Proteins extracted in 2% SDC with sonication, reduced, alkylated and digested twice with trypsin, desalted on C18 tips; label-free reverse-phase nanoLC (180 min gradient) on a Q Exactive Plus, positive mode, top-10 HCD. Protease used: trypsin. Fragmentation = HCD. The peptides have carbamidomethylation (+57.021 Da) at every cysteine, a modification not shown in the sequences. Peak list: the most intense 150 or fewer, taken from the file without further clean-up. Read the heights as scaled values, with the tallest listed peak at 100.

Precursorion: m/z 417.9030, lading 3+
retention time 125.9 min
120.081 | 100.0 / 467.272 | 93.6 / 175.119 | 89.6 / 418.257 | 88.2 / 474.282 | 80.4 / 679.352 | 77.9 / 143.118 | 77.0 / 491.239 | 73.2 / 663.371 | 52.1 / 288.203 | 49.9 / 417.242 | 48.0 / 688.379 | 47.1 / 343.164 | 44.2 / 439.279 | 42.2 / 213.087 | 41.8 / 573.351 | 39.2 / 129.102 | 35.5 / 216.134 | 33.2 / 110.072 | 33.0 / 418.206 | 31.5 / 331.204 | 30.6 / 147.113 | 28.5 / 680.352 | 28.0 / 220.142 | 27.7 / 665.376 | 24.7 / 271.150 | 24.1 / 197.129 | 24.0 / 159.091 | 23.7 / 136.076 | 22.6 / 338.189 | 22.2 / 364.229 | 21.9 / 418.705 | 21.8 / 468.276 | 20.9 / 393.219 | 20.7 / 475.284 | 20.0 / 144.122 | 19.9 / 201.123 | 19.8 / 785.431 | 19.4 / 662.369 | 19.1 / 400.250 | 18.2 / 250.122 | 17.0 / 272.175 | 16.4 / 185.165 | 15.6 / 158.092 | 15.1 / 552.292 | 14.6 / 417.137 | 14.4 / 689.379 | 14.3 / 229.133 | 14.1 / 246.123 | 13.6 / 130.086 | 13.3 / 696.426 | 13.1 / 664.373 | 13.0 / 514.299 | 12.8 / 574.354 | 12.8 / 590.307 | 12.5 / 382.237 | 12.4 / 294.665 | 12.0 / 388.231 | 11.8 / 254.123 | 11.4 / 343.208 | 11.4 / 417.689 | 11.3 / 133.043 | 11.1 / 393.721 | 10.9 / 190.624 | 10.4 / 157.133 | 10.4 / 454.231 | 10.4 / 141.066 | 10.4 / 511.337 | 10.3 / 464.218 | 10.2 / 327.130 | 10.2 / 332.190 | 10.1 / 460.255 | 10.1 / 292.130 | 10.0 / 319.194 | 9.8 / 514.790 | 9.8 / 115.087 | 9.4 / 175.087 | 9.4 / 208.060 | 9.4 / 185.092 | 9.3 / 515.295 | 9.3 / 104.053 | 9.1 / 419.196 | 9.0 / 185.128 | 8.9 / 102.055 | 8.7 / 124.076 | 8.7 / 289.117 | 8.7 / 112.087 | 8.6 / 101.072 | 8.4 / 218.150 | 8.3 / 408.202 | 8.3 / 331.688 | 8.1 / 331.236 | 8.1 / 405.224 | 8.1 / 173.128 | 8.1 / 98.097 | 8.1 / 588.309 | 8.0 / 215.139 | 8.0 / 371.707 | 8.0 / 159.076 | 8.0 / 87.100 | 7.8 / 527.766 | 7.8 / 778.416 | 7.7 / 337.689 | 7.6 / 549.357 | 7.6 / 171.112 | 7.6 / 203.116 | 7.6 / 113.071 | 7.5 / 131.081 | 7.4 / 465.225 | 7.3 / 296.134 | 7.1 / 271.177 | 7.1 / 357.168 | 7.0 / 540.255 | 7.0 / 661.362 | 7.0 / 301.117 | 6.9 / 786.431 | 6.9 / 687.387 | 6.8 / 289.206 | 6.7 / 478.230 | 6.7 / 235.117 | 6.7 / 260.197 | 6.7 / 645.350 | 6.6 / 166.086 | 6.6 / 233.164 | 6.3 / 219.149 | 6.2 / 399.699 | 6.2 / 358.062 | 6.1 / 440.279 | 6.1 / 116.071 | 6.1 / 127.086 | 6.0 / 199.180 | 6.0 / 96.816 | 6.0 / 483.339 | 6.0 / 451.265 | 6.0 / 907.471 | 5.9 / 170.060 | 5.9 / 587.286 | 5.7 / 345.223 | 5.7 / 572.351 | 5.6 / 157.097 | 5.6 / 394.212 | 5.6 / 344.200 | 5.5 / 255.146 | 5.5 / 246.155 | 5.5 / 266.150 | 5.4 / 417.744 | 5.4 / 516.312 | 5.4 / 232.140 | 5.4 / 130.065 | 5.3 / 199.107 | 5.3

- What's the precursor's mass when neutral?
  That works out to 1250.687 Da: (m/z − 1.00728) × 3.

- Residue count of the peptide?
  10 residues in total.

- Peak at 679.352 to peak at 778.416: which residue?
  With a residue mass of 99.068, valine (V) matches the gap of 99.064.

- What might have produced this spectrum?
  NRPVPDVWLR, 0.99

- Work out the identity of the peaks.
  467.272 [b4] | 175.119 [y1] | 474.282 [y3] | 679.352 [b6] | 288.203 [y2] | 688.379 [y5] | 439.279 [a4] | 573.351 [y4] | 680.352 [b6 iso1] | 271.150 [b2] | 159.091 [Imm-W] | 468.276 [b4 iso1] | 393.219 [y6++] | 475.284 [y3 iso1] | 785.431 [y6] | 158.092 [y1-NH3] | 689.379 [y5 iso1] | 229.133 [y3-NH3++] | 574.354 [y4 iso1] | 254.123 [b2-NH3] | 393.721 [y6++ iso1] | 112.087 [Imm-R-NH3] | 778.416 [b7] | 271.177 [y2-NH3] | 786.431 [y6 iso1] | 289.206 [y2 iso1] | 440.279 [a4 iso1]

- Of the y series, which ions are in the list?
  y1, y2, y3, y4, y5 and y6.

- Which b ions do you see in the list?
  b2, b4, b6 and b7.

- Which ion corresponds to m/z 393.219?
  The signal at m/z 393.219 corresponds to y6++, namely the last 6 residues (PDVWLR), charge 2+.

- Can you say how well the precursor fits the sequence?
  Theoretical m/z = 417.9034, thus error = -1.0 ppm.